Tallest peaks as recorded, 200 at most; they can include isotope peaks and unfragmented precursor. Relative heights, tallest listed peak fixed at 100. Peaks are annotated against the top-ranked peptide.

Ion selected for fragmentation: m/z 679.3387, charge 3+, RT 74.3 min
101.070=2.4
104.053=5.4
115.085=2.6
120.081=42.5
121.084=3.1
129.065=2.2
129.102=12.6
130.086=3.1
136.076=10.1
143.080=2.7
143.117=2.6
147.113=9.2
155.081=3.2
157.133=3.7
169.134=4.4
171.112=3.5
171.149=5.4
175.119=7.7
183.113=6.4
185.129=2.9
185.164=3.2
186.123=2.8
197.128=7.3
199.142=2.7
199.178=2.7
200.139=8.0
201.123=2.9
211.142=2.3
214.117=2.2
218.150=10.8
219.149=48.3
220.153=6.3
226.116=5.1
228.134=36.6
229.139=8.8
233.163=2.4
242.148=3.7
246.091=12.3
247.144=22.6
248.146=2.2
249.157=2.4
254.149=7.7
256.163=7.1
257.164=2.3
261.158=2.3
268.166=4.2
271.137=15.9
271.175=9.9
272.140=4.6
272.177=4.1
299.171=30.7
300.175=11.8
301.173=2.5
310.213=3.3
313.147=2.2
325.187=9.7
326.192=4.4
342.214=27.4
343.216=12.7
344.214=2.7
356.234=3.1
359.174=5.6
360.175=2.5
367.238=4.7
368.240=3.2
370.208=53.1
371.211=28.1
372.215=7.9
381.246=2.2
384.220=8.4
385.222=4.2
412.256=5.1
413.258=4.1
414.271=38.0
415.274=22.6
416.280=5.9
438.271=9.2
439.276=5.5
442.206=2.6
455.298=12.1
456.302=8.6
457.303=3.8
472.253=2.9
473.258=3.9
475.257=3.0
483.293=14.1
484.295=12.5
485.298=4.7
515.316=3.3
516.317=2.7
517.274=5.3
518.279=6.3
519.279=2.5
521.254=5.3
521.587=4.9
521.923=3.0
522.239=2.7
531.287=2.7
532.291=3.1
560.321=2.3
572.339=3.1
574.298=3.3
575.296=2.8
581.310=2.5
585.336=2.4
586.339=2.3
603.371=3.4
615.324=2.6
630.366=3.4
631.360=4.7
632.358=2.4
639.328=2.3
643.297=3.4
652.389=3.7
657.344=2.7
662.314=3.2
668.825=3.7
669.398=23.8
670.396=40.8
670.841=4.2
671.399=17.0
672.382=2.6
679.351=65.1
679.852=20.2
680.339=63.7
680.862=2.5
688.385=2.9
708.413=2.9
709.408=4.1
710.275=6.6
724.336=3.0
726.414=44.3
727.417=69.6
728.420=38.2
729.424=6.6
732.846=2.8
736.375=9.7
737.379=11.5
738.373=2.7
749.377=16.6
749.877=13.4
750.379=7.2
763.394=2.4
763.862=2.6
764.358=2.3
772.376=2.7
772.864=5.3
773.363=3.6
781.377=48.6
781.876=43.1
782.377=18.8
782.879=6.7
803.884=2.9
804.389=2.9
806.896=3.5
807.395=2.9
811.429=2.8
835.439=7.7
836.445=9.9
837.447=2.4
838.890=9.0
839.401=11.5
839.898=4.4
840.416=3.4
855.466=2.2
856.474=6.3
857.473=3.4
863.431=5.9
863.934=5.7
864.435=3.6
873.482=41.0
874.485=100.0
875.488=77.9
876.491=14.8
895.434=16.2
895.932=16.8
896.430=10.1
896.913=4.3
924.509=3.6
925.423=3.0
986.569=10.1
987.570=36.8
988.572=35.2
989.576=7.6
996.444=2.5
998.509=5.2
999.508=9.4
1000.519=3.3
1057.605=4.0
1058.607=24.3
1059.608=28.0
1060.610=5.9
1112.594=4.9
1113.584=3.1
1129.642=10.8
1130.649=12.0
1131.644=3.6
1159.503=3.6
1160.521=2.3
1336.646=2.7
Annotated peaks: 175.119 y1, 1336.646 y11, 668.825 y11^2, 732.846 y12^2, 781.377 y13^2, 838.890 y14^2, 895.434 y15^2, 247.144 b2, 475.257 b4, 615.324 y5-NH3, 724.336 y12-NH3^2, 749.377 y13-CH4SO^2, 772.376 y13-H2O^2, 772.864 y13-NH3^2, 806.896 y14-CH4SO^2, 863.431 y15-CH4SO^2, 342.214 b3-H2O, 219.149 a2, 101.070 immonium Q, 104.053 immonium M, 120.081 immonium F, 121.084 immonium F isotope, 220.153 a2 isotope, 248.146 b2 isotope, 343.216 b3-H2O isotope, 749.877 y13-CH4SO^2 isotope, 750.379 y13-CH4SO^2 2nd isotope, 773.363 y13-NH3^2 isotope, 781.876 y13^2 isotope, 782.377 y13^2 2nd isotope, 782.879 y13^2 3rd isotope, 807.395 y14-CH4SO^2 isotope, 863.934 y15-CH4SO^2 isotope, 864.435 y15-CH4SO^2 2nd isotope, 895.932 y15^2 isotope, 896.430 y15^2 2nd isotope
Best match: FVLDPQGNM[+15.9949]EKENLMVR
Confidence: 50%
Not ruled out: FVLDPQGNMEKENLM[+15.9949]VR [35%]
Localization is not certain.
Probably co-isolated: AGVAAIFGPGTPVAK, 2+, precursor 678.39. Ions: 129.065 b2, 147.113 y1, 218.150 y2, 228.134 b3, 299.171 b4, 370.208 b5, 414.271 y4, 483.293 b6, 515.316 y5, 572.339 y6, 630.366 b7, 669.398 y7, 726.414 y8, 873.482 y9, 986.569 y10, 1057.605 y11

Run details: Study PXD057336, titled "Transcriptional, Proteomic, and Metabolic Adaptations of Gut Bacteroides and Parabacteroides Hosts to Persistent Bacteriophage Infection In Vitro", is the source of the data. The proteins were cleaved with trypsin. For these measurements the instrument was Orbitrap Exploris 480 and fragmentation was done by HCD.